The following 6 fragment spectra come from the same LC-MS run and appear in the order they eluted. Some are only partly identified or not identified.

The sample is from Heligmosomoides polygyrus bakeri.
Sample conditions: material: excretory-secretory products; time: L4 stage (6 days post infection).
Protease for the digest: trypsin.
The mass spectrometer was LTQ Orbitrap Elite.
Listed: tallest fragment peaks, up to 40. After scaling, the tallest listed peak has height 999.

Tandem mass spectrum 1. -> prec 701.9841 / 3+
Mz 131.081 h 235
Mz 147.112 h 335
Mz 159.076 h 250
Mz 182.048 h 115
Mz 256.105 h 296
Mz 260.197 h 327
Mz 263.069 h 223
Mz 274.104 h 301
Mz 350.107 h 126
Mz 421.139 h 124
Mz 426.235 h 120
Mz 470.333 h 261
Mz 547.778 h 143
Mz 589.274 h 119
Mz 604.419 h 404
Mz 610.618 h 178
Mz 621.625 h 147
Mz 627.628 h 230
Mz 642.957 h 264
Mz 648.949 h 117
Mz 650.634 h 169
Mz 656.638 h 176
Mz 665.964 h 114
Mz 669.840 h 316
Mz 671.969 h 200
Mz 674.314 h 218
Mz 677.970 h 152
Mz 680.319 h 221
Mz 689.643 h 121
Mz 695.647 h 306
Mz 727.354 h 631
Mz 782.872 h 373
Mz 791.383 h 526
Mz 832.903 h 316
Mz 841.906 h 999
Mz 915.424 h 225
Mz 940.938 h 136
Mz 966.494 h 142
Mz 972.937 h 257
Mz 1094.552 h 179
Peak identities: y1 +K at 147.112, y2 +L at 260.197, y4 +PI at 470.333, y7²⁺ +HDE at 426.235, y8 +D at 966.494, y9 +Q at 1094.552, y9²⁺ at 547.778, y11²⁺ +MI at 669.840, y12²⁺ +D at 727.354, y13²⁺ +Q at 791.383, y14²⁺ +T at 841.906, y15²⁺ +M[Oxidation] at 915.424, y15³⁺ at 610.618, y16²⁺ +D at 972.937, y17³⁺ +S at 677.970, b2 +AS at 159.076, b3 +D at 274.104, b4 +M[Oxidation] at 421.139, y13-NH3²⁺ at 782.872, y14-H2O²⁺ at 832.903, y16-CH4SO²⁺ at 940.938, a2 at 131.081, prec-CH4SO³⁺ at 680.319, prec-H2O³⁺ at 695.647, DM[Oxidation] internal at 263.069
Assignment: ASDM[Oxidation]TQDMIQDHDEPILK with an M+1 precursor - confident

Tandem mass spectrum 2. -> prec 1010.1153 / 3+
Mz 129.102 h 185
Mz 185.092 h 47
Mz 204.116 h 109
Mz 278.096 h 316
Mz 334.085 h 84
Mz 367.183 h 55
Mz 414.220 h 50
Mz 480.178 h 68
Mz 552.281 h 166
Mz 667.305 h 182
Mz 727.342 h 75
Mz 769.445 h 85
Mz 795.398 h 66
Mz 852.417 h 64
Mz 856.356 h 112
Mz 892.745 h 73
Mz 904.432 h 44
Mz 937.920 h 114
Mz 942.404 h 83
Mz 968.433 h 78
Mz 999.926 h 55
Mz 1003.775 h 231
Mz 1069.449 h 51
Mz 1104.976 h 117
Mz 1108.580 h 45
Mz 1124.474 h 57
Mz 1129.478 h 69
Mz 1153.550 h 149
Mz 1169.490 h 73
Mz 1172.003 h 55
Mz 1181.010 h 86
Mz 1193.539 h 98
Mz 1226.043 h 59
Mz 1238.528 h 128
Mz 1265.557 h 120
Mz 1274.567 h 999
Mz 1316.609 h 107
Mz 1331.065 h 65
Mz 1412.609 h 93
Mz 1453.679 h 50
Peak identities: y5 at 552.281, y6 +N[Deamidated] at 667.305, y11 at 1153.550, y12 +Y at 1316.609, y13 +H at 1453.679, y13²⁺ at 727.342, y17²⁺ at 968.433, y19²⁺ +SD at 1069.449, y20²⁺ +A at 1104.976, y21²⁺ +E at 1169.490, y22²⁺ +L at 1226.043, y23²⁺ +P at 1274.567, y24³⁺ +K at 892.745, b15²⁺ at 856.356, b20²⁺ at 1124.474, b21²⁺ +I at 1181.010, b22²⁺ +N[Deamidated] at 1238.528, b24²⁺ +GQ at 1331.065, b25²⁺ +Y at 1412.609, y1-H2O at 129.102, y23-H2O²⁺ at 1265.557, b2-H2O at 185.092, b3-H2O at 334.085, b21-H2O²⁺ at 1172.003, prec-H2O³⁺ at 1003.775
Assignment: TTC[Methylthio]KPLEASDSMTYHYSQGTIN[Deamidated]GQYGK with an M+1 precursor - fairly confident

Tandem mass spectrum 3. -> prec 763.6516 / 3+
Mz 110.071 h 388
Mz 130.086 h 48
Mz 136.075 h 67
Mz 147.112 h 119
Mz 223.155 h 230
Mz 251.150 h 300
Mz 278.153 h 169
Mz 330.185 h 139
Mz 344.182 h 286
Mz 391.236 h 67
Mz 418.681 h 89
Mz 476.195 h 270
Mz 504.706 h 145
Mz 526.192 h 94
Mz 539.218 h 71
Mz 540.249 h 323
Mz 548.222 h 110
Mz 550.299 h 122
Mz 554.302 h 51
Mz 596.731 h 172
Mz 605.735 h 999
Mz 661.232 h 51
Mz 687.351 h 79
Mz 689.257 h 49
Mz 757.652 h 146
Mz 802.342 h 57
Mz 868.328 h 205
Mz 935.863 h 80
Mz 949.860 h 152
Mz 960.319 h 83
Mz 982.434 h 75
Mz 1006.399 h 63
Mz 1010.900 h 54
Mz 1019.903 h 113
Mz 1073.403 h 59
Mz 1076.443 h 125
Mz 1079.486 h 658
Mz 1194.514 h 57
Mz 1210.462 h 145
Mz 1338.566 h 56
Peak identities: y1 +K at 147.112, y2 +M at 278.153, y3 +L at 391.236, y17²⁺ at 1019.903, y18²⁺ +L at 1076.443, b2 +HL at 251.150, b16²⁺ at 949.860, b17²⁺ +L at 1006.399, y1-NH3 at 130.086, y17-H2O²⁺ at 1010.900, a2 at 223.155, prec-H2O³⁺ at 757.652, imm(H) at 110.071
Assignment: HLEN[Ammonia-loss]GRC[Methylthio]DSEDPDWQSLMK - doubtful / HLENGRC[Methylthio]DSEDPDWQ[Ammonia-loss]SLMK - doubtful

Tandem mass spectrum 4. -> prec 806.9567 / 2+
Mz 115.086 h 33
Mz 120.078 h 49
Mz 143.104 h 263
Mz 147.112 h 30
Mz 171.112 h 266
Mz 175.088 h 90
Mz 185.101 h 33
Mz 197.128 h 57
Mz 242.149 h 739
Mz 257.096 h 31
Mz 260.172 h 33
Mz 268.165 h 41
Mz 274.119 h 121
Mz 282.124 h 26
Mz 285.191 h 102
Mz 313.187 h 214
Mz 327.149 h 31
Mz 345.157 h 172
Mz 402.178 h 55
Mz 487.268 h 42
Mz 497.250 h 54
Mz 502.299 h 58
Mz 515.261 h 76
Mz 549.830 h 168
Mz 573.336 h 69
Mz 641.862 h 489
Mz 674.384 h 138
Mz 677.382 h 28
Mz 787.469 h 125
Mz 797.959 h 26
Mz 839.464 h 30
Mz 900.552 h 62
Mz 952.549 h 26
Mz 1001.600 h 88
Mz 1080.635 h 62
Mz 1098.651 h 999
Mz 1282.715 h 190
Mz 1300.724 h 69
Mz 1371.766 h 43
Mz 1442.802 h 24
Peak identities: y1 +K at 147.112, y4 +NQL at 502.299, y5 +A at 573.336, y6 +T at 674.384, y7 +L at 787.469, y8 +L at 900.552, y9 +T at 1001.600, y10 +P at 1098.651, y10²⁺ at 549.830, y11 +W[Oxidation] at 1300.724, y12 +A at 1371.766, y13 +A at 1442.802, b2 +GI at 171.112, b3 +A at 242.149, b4 +A at 313.187, b5 +W[Oxidation] at 515.261, y10-H2O at 1080.635, y11-H2O at 1282.715, y11-H2O²⁺ at 641.862, y12-H2O²⁺ at 677.382, b5-H2O at 497.250, a4 at 285.191, a5 at 487.268, prec-H2O²⁺ at 797.959, AW[Oxidation] internal at 274.119, AAW[Oxidation] internal at 345.157
Assignment: GIAAW[Oxidation]PTLLTANQLK - fairly confident

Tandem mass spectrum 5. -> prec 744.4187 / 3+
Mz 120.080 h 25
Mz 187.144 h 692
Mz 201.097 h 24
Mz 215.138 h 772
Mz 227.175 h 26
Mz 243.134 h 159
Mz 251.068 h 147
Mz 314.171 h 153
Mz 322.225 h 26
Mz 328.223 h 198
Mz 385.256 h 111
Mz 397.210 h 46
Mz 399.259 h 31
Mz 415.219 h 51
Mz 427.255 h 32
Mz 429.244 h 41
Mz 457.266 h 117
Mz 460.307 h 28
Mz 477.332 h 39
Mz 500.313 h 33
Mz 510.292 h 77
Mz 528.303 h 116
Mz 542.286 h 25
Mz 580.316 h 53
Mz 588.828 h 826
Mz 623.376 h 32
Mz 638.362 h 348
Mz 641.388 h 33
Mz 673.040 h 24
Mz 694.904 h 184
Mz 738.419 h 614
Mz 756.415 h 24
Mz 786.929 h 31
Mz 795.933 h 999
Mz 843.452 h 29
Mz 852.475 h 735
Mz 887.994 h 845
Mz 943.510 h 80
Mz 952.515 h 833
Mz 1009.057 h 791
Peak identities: y3 +RPL at 385.256, y10²⁺ at 588.828, y11²⁺ +V at 638.362, y12²⁺ +I at 694.904, y13²⁺ +S at 738.419, y14²⁺ +D at 795.933, y15²⁺ +L at 852.475, y16²⁺ +A at 887.994, y17²⁺ +E at 952.515, y18²⁺ +L at 1009.057, y18³⁺ at 673.040, b2 +TL at 215.138, b3 +L at 328.223, b4 +E at 457.266, b5 +A at 528.303, b6 +L at 641.388, b7 +D at 756.415, b8 +S at 843.452, y10-NH3²⁺ at 580.316, y14-H2O²⁺ at 786.929, y17-H2O²⁺ at 943.510, b5-H2O at 510.292, b6-H2O at 623.376, a2 at 187.144, LL internal at 227.175, LE internal at 243.134, LEA internal at 314.171, DSIV internal at 415.219, LLEA internal at 427.255
Assignment: TLLEALDSIVPPQRPTDRPL - confident

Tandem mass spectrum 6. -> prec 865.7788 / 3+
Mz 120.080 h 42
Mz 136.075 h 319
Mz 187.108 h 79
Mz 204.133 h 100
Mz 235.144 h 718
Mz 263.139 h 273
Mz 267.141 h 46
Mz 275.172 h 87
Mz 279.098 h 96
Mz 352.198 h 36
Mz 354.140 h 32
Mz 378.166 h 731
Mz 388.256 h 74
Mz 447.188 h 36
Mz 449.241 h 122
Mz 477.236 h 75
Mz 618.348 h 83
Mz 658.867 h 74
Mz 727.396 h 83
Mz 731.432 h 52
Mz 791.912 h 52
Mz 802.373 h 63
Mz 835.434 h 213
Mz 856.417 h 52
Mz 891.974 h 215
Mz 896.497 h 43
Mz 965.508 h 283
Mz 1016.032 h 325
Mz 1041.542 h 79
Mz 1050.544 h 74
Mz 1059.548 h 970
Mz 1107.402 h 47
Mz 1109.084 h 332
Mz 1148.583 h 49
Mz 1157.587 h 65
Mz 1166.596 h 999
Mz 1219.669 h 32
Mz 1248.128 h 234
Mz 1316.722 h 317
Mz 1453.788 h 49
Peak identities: y2 +GK at 204.133, y3 +A at 275.172, y4 +L at 388.256, y6 +TE at 618.348, y7 +I at 731.432, y12 at 1219.669, y13 +P at 1316.722, y13²⁺ at 658.867, y14 +H at 1453.788, y14²⁺ at 727.396, y15²⁺ +E at 791.912, y16²⁺ +S at 835.434, y17²⁺ +L at 891.974, y18²⁺ +F at 965.508, y19²⁺ +T at 1016.032, y20²⁺ +S at 1059.548, y21²⁺ +V at 1109.084, y22²⁺ +D at 1166.596, y23²⁺ +Y at 1248.128, b2 +VY at 263.139, b3 +D at 378.166, b4 +V at 477.236, y2-NH3 at 187.108, y20-H2O²⁺ at 1050.544, y22-H2O²⁺ at 1157.587, a2 at 235.144, a4 at 449.241, YD internal at 279.098, SEH internal at 354.140, imm(F) at 120.080, imm(Y) at 136.075
Assignment: VYDVSTFLSEHPGGFQVITELAGK with an M+1 precursor - confident